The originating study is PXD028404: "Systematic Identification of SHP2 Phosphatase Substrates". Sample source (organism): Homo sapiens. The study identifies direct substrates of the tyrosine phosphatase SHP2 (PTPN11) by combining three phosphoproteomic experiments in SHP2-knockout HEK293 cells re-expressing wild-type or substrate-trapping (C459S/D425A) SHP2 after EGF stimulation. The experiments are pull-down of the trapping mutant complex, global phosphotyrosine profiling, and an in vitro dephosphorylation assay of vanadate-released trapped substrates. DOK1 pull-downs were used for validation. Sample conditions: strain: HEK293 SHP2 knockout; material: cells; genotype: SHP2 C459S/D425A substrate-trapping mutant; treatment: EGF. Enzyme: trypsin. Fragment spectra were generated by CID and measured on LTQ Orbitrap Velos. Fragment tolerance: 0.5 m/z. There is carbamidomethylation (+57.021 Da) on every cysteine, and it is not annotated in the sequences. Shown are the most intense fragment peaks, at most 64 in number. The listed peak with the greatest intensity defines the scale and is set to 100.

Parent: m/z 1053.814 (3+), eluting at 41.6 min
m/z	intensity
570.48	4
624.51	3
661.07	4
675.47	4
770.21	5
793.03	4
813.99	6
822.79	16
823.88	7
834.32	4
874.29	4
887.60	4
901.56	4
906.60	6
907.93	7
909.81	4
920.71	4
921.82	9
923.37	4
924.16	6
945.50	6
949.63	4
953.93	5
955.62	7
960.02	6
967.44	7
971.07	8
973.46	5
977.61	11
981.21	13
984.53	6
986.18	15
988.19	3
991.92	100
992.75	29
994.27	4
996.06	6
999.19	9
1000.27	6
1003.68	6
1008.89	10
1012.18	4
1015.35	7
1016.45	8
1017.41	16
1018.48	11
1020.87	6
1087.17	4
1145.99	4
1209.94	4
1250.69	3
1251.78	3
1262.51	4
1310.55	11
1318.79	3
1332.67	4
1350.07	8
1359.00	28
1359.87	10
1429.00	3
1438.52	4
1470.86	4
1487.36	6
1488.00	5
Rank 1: IAPCPS[Phospho]QDSLYSDPLDSTSAQAGEGVQRK selected as M+2
Estimated confidence: 35%
Close rivals: IAPCPSQDSLY[Phospho]SDPLDSTSAQAGEGVQRK selected as M+2 - 20%; IAPCPSQDS[Phospho]LYSDPLDSTSAQAGEGVQRK selected as M+2 - 15%; IAPCPSQDSLYS[Phospho]DPLDSTSAQAGEGVQRK selected as M+2 - 15%
Same sequence; the site is what is uncertain.
Measured neutral mass: 3158.420 Da (M+2 peak)
Explained peaks, assuming the first:
y16^2+	822.79
b7	834.32
y27^3+	991.92
b19-H3PO4^2+	1008.89
y24^2+	1310.55
y13	1318.79
y25^2+	1359.00
y27^2+	1487.36